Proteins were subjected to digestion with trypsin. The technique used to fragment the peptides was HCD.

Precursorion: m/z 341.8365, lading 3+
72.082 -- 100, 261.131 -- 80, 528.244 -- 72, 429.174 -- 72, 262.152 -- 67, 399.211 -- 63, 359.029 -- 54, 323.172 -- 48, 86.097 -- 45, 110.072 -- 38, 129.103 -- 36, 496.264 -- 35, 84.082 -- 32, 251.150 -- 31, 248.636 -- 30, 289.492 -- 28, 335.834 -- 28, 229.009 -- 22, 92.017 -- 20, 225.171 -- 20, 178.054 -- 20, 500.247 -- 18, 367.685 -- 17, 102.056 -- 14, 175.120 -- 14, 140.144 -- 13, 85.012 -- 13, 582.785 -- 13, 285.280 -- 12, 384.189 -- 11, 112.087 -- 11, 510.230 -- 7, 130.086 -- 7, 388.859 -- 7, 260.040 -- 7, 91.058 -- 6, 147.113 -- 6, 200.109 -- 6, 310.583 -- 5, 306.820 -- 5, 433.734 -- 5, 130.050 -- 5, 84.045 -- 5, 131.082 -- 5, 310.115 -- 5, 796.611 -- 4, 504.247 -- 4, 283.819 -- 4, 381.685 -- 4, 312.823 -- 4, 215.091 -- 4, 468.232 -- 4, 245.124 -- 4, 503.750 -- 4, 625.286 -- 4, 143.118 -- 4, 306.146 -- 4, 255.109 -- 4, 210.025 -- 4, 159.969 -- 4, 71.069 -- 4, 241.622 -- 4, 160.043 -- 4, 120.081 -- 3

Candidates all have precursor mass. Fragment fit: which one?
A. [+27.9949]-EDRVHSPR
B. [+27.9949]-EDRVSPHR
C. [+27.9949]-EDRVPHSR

Option: C; peptide: [+27.9949]-EDRVPHSR.

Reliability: 85%
Ion assignments:
immonium V: 72.08
immonium E-18: 84.05
immonium E: 102.06
immonium H: 110.07
immonium R-17: 112.09
a1: 130.05
y1: 175.12
y3^2: 200.11
b3^2: 215.09
y2-17: 245.12
y4^2: 248.64
y6^3: 251.15
y2: 262.15
y7^3: 289.49
precursor-18^3: 335.83
b6^2: 381.69
y3: 399.21
b3: 429.17
y7^2: 433.73
y4: 496.26
a4: 500.25
b4-18: 510.23
b4: 528.24